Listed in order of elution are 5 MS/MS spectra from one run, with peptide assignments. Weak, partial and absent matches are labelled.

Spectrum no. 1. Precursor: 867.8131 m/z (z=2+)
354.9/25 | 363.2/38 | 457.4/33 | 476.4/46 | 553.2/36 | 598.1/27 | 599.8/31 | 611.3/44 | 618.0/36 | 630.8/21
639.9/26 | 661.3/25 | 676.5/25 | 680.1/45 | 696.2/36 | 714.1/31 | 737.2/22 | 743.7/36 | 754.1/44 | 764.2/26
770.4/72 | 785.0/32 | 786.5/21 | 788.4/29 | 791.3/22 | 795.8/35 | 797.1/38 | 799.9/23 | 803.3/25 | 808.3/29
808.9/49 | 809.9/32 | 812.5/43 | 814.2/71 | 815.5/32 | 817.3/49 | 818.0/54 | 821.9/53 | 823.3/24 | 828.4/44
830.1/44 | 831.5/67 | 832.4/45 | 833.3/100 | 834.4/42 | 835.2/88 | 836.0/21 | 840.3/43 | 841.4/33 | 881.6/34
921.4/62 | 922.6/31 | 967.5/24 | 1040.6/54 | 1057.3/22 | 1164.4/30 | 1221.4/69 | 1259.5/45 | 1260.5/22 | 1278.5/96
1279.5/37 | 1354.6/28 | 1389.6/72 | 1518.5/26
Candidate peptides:
1) TPEEGGY(ph)SY(ph)DISEK - 90%
2) TPEEGGY(ph)S(ph)YDISEK - 5%
The fragments leave the site open.
Fragment assignments (top candidate): y3 = 363.2; y4 = 476.4; y9++ = 611.3; y10-H2O++ = 630.8; y10++ = 639.9; b7 = 814.2; y6 = 834.4; y7 = 921.4; y7 isotope = 922.6; y8 = 1164.4; y9 = 1221.4; b10 = 1259.5; y10 = 1278.5; y10 isotope = 1279.5; b11-H2O = 1354.6; y12-H2O = 1518.5

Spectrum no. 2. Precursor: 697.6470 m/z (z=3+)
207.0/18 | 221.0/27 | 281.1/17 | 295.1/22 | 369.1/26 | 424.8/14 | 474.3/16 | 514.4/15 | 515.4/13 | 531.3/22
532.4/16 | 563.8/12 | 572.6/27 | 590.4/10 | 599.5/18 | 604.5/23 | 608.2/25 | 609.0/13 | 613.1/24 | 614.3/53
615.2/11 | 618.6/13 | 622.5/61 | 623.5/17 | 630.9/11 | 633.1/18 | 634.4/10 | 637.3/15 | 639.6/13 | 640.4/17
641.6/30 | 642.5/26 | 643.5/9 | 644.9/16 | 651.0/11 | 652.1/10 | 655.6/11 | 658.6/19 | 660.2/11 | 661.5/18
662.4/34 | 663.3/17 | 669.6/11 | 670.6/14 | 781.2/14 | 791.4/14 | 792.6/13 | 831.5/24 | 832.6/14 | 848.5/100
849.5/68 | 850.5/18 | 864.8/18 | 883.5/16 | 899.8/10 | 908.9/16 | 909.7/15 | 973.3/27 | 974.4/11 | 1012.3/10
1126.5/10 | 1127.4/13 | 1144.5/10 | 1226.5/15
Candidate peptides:
1) EDSARVY(ph)ENVGLM(ox)QQQK - 90%
2) EDS(ph)ARVYENVGLM(ox)QQQK - 10%
The fragments leave the site open.
Fragment assignments (top candidate): y7++ = 424.8; y8++ = 474.3; y4 or y9++ = 531.3; b9-H2O++ or y13+++ = 563.8; b9++ = 572.6; b10++ = 622.5; b6-H2O = 640.4; b11++ = 651.0; b13++ = 781.2; y6 = 791.4; y7-NH3 = 831.5; y7-NH3 isotope = 832.6; y7 = 848.5; y7 isotope = 849.5; b15++ = 908.9; b9 = 1144.5

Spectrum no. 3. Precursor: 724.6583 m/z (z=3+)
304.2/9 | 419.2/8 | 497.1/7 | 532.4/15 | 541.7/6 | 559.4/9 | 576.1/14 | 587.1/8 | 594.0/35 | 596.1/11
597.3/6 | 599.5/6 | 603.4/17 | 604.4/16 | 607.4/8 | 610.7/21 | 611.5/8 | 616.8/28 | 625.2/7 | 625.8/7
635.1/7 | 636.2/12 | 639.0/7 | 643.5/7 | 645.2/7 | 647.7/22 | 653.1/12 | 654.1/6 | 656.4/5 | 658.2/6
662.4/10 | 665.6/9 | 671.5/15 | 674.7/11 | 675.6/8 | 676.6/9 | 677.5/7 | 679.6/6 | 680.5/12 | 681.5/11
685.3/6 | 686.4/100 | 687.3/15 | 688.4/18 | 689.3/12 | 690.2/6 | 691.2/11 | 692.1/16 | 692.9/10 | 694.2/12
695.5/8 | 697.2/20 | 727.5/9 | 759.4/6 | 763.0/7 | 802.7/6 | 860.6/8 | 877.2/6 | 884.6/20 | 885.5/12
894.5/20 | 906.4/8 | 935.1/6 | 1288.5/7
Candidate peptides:
1) KTDDVEAM(ox)SS(ph)QPALALDER - 60%
2) KTDDVEAM(ox)S(ph)SQPALALDER - 35%
The fragments leave the site open.
Fragment assignments (top candidate): y2 = 304.2; y3 = 419.2; y4 = 532.4; y10-H3PO4++ = 541.7; b5 = 559.4; b11-H3PO4++ = 596.1; y5 = 603.4; b6 = 688.4; p-H3PO4+++ = 692.1; y13-H3PO4++ = 694.2; b7 = 759.4; y8 = 884.6; y8 isotope = 885.5; b8 = 906.4; b17++ = 935.1; b11 = 1288.5

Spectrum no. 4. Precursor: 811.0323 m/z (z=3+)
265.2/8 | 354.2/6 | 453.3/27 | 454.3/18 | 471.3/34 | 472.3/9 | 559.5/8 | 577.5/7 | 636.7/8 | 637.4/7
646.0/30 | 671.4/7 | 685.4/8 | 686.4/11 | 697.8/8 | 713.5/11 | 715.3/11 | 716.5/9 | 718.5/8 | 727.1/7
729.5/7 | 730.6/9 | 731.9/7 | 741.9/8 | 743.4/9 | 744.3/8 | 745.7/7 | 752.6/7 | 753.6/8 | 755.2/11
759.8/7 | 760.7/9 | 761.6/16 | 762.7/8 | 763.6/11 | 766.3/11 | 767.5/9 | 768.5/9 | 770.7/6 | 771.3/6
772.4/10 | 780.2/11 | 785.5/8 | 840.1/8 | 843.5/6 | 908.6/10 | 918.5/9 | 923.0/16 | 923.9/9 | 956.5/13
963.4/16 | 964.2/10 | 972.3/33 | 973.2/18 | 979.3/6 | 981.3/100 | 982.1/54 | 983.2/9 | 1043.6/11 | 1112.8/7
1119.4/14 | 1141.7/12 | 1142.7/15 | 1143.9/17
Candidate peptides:
1) VGNTVPFGAGAAVGGGGGSSSS(ph)SEDVK - 30%
2) VGNTVPFGAGAAVGGGGGSSSSS(ph)EDVK - 25%
3) VGNTVPFGAGAAVGGGGGSS(ph)SSSEDVK - 15%
4) VGNTVPFGAGAAVGGGGGSSS(ph)SSEDVK - 10%
5) none of these - 20%
The fragments leave the site open.
Fragment assignments (top candidate): b4-H2O = 354.2; b5-H2O = 453.3; b5 = 471.3; b5 isotope = 472.3; y5 = 577.5; y14++ = 646.0; b17++ = 685.4; y15-H2O++ = 686.4; b7 = 715.3; y17++ = 766.3; b8 = 772.4; b9 = 843.5; y8 = 918.5; y22++ = 981.3; y11 = 1119.4; b13 = 1141.7

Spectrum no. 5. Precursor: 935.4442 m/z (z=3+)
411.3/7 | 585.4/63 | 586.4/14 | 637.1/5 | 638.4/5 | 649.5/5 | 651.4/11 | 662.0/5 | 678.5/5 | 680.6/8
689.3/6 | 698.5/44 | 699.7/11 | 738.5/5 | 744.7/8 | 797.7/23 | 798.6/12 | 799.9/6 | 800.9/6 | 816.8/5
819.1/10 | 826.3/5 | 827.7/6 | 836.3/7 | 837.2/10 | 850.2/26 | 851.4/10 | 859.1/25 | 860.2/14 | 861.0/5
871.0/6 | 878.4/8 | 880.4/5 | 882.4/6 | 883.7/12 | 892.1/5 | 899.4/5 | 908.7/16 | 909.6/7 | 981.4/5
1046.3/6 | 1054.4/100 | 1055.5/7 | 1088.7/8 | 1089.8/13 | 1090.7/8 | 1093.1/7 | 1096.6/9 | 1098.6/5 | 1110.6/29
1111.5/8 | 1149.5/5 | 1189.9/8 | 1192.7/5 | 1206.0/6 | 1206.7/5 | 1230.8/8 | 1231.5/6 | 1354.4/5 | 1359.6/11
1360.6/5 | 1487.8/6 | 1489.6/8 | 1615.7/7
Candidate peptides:
1) (pyro)-QDLAY(ph)ERQYEQQTYQVIPEVIK - 80%
2) (pyro)-QDLAYERQY(ph)EQQTYQVIPEVIK - 10%
The fragments leave the site open.
Fragment assignments (top candidate): b4 = 411.3; y5 = 585.4; y5 isotope = 586.4; y6 = 698.5; y7 = 797.7; y7 isotope = 798.6; b13-H2O++ = 850.2; b13++ = 859.1; y8-NH3 = 908.7; y8-NH3 isotope = 909.6; b16++ = 1054.4; y9 = 1088.7; b17++ = 1110.6; y10 = 1189.9; b9 = 1230.8; b10 = 1359.6; b10 isotope = 1360.6; b11 = 1487.8; b12 = 1615.7

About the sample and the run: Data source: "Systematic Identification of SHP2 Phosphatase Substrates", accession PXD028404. The sample is from Homo sapiens. The sample: strain: HEK293 SHP2 knockout; material: cells; genotype: SHP2 C459S/D425A substrate-trapping mutant; treatment: EGF; extract: SHP2 substrate-trap immunoprecipitation, PolyMAC phosphopeptide enrichment. Digest: trypsin. Precursors were fragmented using CID; instrument: LTQ Orbitrap Velos. Fragment masses are of low resolution, good to about 0.5 m/z.